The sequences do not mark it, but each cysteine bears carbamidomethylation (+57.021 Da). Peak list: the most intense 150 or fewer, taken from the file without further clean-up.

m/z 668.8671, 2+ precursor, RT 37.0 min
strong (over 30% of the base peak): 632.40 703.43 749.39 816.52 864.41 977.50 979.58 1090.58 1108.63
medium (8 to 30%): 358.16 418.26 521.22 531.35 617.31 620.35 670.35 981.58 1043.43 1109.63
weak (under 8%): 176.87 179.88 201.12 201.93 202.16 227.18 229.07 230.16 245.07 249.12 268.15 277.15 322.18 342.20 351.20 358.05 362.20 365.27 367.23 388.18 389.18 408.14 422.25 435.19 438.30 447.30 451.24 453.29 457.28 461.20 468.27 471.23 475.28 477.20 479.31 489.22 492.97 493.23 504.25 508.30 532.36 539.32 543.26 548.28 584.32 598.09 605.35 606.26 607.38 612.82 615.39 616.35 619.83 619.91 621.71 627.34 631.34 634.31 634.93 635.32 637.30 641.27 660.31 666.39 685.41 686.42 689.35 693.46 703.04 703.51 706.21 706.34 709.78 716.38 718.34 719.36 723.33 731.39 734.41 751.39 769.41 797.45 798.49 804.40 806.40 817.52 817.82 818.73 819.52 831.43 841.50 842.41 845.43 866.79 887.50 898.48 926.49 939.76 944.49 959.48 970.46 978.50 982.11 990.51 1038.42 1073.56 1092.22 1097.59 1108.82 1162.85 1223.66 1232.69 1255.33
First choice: DIEYLATLATVK
Conf.: 99%
Modifications: none | Formula: C61H101N13O20 | Calculated mass: 1335.7286 Da | From protein: Alpha-mannosidase (PDIGIT_LOCUS5178, A0A9W4UB66) | Location: 585-596 | Protein's organism: Periconia digitata | Measured neutral mass: 1335.720 Da | Residues whose order the peaks leave open: D1-I2, T10-K12
Ion assignments:
- 201.12: a2
- 358.16: b3
- 418.26: y4
- 493.23: a4
- 521.22: b4
- 531.35: y5
- 632.40: y6
- 634.31: b5
- 635.32: b5 isotope
- 685.41: y7-H2O
- 703.43: y7
- 806.40: b7
- 816.52: y8
- 817.52: y8 isotope
- 979.58: y9
- 990.51: b9
- 1073.56: b10-H2O
- 1108.63: y10
- 1109.63: y10 isotope
Another precursor seems to contribute: TFLLDEGLQFR (2+, m/z 669.85): y5 620.35, b6 719.36, y6 749.39, y8 977.50, y9 1090.58

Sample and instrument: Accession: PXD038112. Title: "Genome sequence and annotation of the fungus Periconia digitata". Organism: Periconia digitata. Protease: trypsin. The mass spectrometer was timsTOF Pro.